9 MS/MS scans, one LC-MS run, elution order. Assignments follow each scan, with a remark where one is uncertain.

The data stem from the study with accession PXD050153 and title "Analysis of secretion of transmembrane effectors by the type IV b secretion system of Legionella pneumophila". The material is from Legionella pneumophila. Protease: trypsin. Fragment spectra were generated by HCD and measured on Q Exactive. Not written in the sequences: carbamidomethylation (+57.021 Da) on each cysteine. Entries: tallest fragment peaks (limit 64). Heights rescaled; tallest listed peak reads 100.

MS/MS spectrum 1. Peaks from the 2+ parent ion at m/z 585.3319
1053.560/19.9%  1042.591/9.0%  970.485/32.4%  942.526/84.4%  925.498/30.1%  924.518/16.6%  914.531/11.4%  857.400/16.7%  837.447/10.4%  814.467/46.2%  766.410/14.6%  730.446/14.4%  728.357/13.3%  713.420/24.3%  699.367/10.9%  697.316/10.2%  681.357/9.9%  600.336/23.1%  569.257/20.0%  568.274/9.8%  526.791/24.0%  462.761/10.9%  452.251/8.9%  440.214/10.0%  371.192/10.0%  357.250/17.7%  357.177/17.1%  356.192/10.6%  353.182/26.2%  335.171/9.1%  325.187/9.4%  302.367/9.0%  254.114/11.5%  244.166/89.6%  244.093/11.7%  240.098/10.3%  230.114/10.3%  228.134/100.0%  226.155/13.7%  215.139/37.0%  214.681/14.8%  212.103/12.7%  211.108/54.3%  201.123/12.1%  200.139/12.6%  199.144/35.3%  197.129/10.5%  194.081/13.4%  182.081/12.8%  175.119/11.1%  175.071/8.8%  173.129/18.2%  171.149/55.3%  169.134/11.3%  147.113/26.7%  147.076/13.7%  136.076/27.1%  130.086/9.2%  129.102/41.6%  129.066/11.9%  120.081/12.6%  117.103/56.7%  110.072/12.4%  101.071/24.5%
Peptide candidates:
1) VQQTLNQ[Deamidated]LPK	0.60
2) VQQTLN[Deamidated]QLPK	0.35
Neutral mass: 1168.649 Da
Assigned peaks, assuming the first: 147.113 y1, 244.166 y2, 357.250 y3, 600.336 y5, 713.420 y6, 814.467 y7, 942.526 y8, 228.134 b2, 356.192 b3, 129.102 y1-H2O, 130.086 y1-NH3, 226.155 y2-H2O, 924.518 y8-H2O, 925.498 y8-NH3, 462.761 y8-H2O++, 1053.560 y9-NH3, 526.791 y9-H2O++, 211.108 b2-NH3, 440.214 b4-NH3, 200.139 a2, 197.129 internal TL-H2O, 212.103 internal QT-H2O, 215.139 internal TL, 230.114 internal QT, 244.093 internal NQ[Deamidated], 357.177 internal LNQ[Deamidated], 101.071 Imm-Q

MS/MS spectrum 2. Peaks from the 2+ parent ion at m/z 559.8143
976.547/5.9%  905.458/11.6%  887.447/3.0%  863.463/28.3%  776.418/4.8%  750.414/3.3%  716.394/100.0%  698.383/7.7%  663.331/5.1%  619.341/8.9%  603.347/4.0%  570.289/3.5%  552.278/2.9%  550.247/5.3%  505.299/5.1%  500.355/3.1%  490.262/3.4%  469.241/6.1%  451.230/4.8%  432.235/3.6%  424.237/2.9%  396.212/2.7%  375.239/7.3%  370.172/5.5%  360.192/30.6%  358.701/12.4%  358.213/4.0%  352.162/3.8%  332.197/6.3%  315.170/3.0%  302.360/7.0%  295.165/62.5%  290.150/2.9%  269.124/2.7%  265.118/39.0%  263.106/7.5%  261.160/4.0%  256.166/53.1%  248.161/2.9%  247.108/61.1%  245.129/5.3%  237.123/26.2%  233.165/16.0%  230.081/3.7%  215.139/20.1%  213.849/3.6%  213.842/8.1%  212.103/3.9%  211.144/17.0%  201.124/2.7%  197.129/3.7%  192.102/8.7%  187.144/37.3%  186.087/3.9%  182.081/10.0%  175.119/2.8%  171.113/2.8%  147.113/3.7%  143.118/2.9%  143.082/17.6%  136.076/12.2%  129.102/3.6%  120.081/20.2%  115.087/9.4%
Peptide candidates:
1) AALFPNGTVTK	0.99
Intensity explained: 39%
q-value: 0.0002
Neutral mass: 1117.614 Da
Assigned peaks: 147.113 y1, 248.161 y2, 505.299 y5, 619.341 y6, 716.394 y7, 358.701 y7++, 863.463 y8, 432.235 y8++, 976.547 y9, 143.082 b2, 256.166 b3, 129.102 y1-H2O, 698.383 y7-H2O, 115.087 a2, 269.124 internal PNG, 332.197 internal ALF, 358.213 internal LFP, 370.172 internal PNGT, 469.241 internal PNGTV, 570.289 internal PNGTVT, 120.081 Imm-F

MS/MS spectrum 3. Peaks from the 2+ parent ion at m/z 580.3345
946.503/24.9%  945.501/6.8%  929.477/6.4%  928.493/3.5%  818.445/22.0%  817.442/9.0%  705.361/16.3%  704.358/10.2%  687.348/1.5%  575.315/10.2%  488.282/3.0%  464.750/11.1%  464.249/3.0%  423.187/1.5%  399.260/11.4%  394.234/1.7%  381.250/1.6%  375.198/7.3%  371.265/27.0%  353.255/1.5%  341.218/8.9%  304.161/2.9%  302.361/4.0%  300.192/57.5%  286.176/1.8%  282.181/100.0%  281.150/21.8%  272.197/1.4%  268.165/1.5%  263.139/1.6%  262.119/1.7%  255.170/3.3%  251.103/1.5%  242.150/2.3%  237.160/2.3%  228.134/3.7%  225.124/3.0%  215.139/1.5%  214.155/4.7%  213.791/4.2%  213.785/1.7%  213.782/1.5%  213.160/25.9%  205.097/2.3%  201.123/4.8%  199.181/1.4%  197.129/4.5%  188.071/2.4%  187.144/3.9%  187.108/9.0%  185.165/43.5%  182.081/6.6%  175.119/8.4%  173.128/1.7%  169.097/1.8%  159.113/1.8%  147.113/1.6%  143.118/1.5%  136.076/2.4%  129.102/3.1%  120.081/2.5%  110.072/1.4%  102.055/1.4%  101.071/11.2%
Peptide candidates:
1) LVQLESLAER selected as M+2	0.99
Intensity explained: 41%
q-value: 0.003
Neutral mass: 1158.654 Da (M+2 peak)
Assigned peaks: 175.119 y1, 304.161 y2, 375.198 y3, 488.282 y4, 575.315 y5, 704.358 y6, 817.442 y7, 945.501 y8, 213.160 b2, 341.218 b3, 464.249 y8-H2O++, 185.165 a2, 101.071 Imm-Q, 102.055 Imm-E, 464.750 y8-H2O++ isotope, 705.361 y6 isotope, 818.445 y7 isotope, 946.503 y8 isotope

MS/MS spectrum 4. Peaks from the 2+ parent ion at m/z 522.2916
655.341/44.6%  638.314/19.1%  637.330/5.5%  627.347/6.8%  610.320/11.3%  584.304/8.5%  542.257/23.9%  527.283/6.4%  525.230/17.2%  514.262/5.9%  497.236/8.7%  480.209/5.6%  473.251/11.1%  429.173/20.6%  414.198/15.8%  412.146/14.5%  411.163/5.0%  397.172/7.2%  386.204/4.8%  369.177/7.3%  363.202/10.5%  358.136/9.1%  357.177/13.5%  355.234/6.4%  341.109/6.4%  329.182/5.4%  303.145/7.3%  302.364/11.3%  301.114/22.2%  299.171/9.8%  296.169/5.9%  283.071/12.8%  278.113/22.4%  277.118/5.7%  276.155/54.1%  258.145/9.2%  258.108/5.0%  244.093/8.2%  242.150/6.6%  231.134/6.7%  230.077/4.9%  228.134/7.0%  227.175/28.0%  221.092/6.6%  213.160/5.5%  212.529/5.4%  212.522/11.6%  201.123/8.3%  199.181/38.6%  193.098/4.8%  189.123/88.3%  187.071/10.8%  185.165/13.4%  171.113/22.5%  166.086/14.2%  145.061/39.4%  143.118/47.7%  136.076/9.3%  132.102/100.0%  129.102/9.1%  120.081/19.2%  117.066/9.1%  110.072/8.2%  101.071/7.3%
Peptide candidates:
1) IIQDNAISGL	0.99
Intensity explained: 54%
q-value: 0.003
Neutral mass: 1042.569 Da
Assigned peaks: 132.102 y1, 189.123 y2, 276.155 y3, 227.175 b2, 355.234 b3, 584.304 b5, 655.341 b6, 171.113 y2-H2O, 258.145 y3-H2O, 637.330 b6-H2O, 638.314 b6-NH3, 199.181 a2, 627.347 a6, 299.171 internal NAI, 301.114 internal DNA, 329.182 internal AISG, 357.177 internal IQD, 358.136 internal QDN, 386.204 internal NAIS, 414.198 internal DNAI, 429.173 internal QDNA, 101.071 Imm-Q

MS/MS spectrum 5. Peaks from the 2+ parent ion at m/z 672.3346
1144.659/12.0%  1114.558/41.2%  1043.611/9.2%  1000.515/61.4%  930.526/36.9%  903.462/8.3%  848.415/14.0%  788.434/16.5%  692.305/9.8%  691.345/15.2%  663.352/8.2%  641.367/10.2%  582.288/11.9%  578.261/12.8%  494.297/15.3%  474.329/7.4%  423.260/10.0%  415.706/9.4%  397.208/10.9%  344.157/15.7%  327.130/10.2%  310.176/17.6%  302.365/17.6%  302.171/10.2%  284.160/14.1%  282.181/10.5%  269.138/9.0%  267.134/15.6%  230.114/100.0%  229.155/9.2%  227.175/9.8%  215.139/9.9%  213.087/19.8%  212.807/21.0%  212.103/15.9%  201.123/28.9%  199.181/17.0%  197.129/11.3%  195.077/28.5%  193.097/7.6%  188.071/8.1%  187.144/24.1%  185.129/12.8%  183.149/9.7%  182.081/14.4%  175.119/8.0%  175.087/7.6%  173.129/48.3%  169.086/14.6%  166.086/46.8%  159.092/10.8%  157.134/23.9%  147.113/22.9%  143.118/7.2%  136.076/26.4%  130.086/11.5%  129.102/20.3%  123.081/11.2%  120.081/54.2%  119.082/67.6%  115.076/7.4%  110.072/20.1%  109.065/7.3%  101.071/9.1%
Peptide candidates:
1) TQNPDFFALYK	0.99
Intensity explained: 42%
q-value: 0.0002
Neutral mass: 1342.655 Da
Assigned peaks: 147.113 y1, 310.176 y2, 423.260 y3, 494.297 y4, 641.367 y5, 788.434 y6, 903.462 y7, 1000.515 y8, 1114.558 y9, 230.114 b2, 344.157 b3, 129.102 y1-H2O, 130.086 y1-NH3, 212.103 b2-H2O, 213.087 b2-NH3, 327.130 b3-NH3, 578.261 internal PDFFA, 691.345 internal PDFFAL, 101.071 Imm-Q, 120.081 Imm-F, 136.076 Imm-Y

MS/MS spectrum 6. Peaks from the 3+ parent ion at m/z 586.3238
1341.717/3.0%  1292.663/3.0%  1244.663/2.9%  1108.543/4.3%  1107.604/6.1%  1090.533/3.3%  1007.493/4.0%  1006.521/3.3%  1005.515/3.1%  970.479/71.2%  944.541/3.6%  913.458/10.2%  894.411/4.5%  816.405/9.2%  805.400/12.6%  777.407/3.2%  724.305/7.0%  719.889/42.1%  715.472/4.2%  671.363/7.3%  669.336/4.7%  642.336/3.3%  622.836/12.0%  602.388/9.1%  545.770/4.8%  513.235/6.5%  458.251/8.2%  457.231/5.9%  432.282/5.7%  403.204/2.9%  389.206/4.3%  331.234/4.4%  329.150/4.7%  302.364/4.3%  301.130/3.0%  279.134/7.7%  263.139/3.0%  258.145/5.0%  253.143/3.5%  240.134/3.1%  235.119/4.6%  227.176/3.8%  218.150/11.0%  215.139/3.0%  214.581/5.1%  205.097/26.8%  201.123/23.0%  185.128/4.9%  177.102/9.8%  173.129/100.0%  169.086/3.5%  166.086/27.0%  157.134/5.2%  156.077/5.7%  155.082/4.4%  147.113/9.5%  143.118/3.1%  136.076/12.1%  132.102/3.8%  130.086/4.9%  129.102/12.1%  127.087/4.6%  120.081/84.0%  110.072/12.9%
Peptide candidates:
1) FGLPPHYNDLGLTLAK selected as M+1	0.99
Intensity explained: 48%
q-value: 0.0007
Neutral mass: 1755.950 Da (M+1 peak)
Assigned peaks: 147.113 y1, 218.150 y2, 331.234 y3, 432.282 y4, 602.388 y6, 715.472 y7, 944.541 y9, 1107.604 y10, 1244.663 y11, 622.836 y11++, 1341.717 y12, 671.363 y12++, 719.889 y13++, 205.097 b2, 129.102 y1-H2O, 130.086 y1-NH3, 201.123 y2-NH3, 177.102 a2, 157.134 internal LA-CO, 185.128 internal LA, 215.139 internal LT, 235.119 internal PH, 301.130 internal HY, 724.305 internal PPHYND, 110.072 Imm-H, 120.081 Imm-F, 136.076 Imm-Y

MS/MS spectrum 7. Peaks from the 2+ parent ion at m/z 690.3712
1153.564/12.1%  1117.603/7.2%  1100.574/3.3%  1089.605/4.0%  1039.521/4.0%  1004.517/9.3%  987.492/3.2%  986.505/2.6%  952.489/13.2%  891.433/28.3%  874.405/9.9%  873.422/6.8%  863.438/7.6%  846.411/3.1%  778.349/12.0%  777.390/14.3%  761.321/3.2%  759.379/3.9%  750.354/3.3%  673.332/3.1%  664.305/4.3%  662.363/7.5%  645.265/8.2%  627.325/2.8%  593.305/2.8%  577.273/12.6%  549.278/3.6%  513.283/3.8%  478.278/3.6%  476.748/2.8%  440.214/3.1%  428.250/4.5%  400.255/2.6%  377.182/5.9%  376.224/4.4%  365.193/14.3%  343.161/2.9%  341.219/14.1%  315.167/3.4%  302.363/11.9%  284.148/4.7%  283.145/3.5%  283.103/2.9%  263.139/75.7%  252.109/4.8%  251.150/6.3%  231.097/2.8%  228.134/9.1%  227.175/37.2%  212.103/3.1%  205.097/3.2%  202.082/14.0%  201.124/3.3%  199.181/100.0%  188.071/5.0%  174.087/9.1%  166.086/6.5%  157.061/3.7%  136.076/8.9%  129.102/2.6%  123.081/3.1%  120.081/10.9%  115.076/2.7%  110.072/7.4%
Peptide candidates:
1) LINSPDINHLPF	0.99
Intensity explained: 69%
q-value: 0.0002
Neutral mass: 1378.728 Da
Assigned peaks: 166.086 y1, 263.139 y2, 376.224 y3, 513.283 y4, 627.325 y5, 952.489 y8, 476.748 y8++, 1039.521 y9, 1153.564 y10, 227.175 b2, 341.219 b3, 428.250 b4, 1004.517 b9, 1117.603 b10, 986.505 b9-H2O, 987.492 b9-NH3, 1100.574 b10-NH3, 199.181 a2, 400.255 a4, 1089.605 a10, 174.087 internal NS-CO, 202.082 internal NS, 228.134 internal IN, 251.150 internal HL, 252.109 internal NH, 315.167 internal INS, 343.161 internal DIN, 365.193 internal INH, 440.214 internal PDIN, 478.278 internal INHL, 577.273 internal PDINH, 110.072 Imm-H, 120.081 Imm-F

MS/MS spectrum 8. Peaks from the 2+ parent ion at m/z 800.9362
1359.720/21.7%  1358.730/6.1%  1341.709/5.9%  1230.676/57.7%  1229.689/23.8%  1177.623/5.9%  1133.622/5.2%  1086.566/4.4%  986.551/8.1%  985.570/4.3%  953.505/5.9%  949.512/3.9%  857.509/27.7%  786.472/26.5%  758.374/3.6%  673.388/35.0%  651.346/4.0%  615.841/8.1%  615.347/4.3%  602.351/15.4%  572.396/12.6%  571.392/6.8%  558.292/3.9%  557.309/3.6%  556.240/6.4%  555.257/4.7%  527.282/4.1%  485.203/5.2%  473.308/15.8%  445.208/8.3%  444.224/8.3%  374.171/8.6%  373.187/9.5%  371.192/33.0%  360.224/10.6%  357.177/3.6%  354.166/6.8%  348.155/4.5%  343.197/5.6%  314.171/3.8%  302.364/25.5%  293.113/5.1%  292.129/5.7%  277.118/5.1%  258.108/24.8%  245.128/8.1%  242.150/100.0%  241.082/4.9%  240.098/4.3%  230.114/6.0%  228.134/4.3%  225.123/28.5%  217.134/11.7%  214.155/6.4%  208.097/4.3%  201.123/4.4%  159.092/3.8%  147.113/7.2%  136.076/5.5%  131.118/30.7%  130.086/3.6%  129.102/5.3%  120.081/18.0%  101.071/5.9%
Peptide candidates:
1) IQEPFQ[Deamidated]AIAELNVK	0.98
Intensity explained: 72%
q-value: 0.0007
Neutral mass: 1599.858 Da
Assigned peaks: 147.113 y1, 360.224 y3, 473.308 y4, 602.351 y5, 673.388 y6, 786.472 y7, 857.509 y8, 986.551 y9, 1133.622 y10, 1230.676 y11, 615.841 y11++, 1359.720 y12, 242.150 b2, 371.192 b3, 129.102 y1-H2O, 130.086 y1-NH3, 1341.709 y12-H2O, 225.123 b2-NH3, 354.166 b3-NH3, 214.155 a2, 343.197 a3, 217.134 internal PF-CO, 228.134 internal LN, 230.114 internal QE-CO, 240.098 internal QE-H2O, 245.128 internal PF, 258.108 internal QE, 277.118 internal FQ[Deamidated], 314.171 internal Q[Deamidated]AI, 348.155 internal FQ[Deamidated]A, 357.177 internal ELN, 374.171 internal EPF, 445.208 internal PFQ[Deamidated]A, 558.292 internal PFQ[Deamidated]AI, 101.071 Imm-Q, 120.081 Imm-F

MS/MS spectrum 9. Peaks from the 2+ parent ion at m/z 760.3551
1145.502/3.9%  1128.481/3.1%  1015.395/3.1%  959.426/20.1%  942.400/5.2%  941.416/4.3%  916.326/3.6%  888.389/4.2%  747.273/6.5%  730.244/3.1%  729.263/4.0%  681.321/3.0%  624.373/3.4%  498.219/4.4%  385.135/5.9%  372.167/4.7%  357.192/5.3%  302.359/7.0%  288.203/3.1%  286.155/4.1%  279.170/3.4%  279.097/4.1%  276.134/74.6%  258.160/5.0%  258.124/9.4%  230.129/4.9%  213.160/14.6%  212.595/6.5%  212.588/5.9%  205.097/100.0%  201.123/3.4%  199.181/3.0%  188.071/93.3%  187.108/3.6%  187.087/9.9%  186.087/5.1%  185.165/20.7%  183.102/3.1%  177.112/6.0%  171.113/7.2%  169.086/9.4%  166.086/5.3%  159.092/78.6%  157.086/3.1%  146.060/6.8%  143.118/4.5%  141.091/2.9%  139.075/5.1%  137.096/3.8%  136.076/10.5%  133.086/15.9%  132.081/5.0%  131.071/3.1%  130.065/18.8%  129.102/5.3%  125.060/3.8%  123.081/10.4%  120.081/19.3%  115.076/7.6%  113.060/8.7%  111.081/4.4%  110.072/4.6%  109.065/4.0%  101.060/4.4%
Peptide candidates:
1) IVSDGNGMNAWVAW	0.90
Intensity explained: 53%
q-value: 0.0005
Neutral mass: 1518.696 Da
Assigned peaks: 205.097 y1, 276.134 y2, 213.160 b2, 888.389 b9, 959.426 b10, 1145.502 b11, 187.087 y1-H2O, 258.124 y2-H2O, 357.192 y3-H2O, 941.416 b10-H2O, 942.400 b10-NH3, 1128.481 b11-NH3, 185.165 a2, 143.118 internal VA-CO, 171.113 internal VA, 186.087 internal NA, 187.108 internal VS, 258.160 internal WV-CO, 286.155 internal WV, 372.167 internal NAW, 159.092 Imm-W